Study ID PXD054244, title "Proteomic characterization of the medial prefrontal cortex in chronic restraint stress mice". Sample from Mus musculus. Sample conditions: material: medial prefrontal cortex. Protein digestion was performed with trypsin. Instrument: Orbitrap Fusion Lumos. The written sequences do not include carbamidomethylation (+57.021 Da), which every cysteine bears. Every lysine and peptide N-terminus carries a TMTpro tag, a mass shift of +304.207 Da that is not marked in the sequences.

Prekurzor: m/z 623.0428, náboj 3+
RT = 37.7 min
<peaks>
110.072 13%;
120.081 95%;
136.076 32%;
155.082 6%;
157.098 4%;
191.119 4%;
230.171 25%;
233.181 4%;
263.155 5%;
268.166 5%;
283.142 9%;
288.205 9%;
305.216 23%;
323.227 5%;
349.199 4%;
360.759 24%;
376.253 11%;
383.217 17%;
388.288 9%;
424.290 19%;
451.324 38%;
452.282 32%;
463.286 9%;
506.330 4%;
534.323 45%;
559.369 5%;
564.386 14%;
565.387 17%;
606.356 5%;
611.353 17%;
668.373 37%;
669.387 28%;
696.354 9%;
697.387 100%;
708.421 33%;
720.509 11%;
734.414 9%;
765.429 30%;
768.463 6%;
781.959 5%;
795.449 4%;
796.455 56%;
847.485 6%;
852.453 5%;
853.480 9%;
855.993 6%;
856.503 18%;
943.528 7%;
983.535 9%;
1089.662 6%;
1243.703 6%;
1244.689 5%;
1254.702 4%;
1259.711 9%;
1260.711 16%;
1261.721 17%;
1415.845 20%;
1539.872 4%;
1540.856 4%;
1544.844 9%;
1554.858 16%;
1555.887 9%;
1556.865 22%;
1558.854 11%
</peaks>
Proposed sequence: FPGQLNADLRK
How sure: 99%
Next best: nothing close
Matched intensity: 34%
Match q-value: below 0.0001
Neutral mass: 1866.107 Da
Residues the ladder does not order: P2-G3, N6-D8
Marked peaks:
<peaks>
110.072 13% ?;
120.081 95% imm(F);
136.076 32% ?;
155.082 6% ?;
157.098 4% ?;
191.119 4% ?;
230.171 25% ?;
233.181 4% ?;
263.155 5% ?;
268.166 5% ?;
283.142 9% int(PGQ);
288.205 9% ?;
305.216 23% cleaved tag;
323.227 5% ?;
349.199 4% ?;
360.759 24% y3^2;
376.253 11% ?;
383.217 17% ?;
388.288 9% ?;
424.290 19% a1;
451.324 38% y1;
452.282 32% b1;
463.286 9% ?;
506.330 4% ?;
534.323 45% ?;
559.369 5% ?;
564.386 14% ?;
565.387 17% ?;
606.356 5% b3;
611.353 17% ?;
668.373 37% ?;
669.387 28% ?;
696.354 9% ?;
697.387 100% ?;
708.421 33% y10^2;
720.509 11% y3;
734.414 9% b4;
765.429 30% ?;
768.463 6% ?;
781.959 5% ?;
795.449 4% ?;
796.455 56% ?;
847.485 6% b5;
852.453 5% ?;
853.480 9% ?;
855.993 6% ?;
856.503 18% ?;
943.528 7% b6-H2O;
983.535 9% ?;
1089.662 6% ?;
1243.703 6% ?;
1244.689 5% ?;
1254.702 4% ?;
1259.711 9% ?;
1260.711 16% b9;
1261.721 17% b9 M+1;
1415.845 20% y10;
1539.872 4% ?;
1540.856 4% ?;
1544.844 9% ?;
1554.858 16% ?;
1555.887 9% ?;
1556.865 22% ?;
1558.854 11% ?
</peaks>